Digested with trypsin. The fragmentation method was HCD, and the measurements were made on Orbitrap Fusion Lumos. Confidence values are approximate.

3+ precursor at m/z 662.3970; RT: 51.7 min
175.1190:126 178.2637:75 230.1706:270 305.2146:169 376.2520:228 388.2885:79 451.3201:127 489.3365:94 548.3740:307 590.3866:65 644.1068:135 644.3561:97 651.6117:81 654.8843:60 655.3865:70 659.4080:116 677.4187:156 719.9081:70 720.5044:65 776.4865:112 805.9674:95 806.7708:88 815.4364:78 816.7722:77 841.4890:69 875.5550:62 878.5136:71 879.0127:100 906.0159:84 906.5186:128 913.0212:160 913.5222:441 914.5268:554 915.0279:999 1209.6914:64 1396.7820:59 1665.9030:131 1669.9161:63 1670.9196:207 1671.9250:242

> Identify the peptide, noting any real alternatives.
[+304.2071]-ALTSVVNYREPK[+304.2071]
Reliability: confident

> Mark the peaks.
305.2146 [whole tag], 376.2520 [b1], 451.3201 [y1], 489.3365 [b2], 548.3740 [y2], 590.3866 [b3], 654.8843 [b9++], 655.3865 [b9++ isotope], 659.4080 [b4-H2O], 677.4187 [b4], 776.4865 [b5], 875.5550 [b6], 1209.6914 [y7]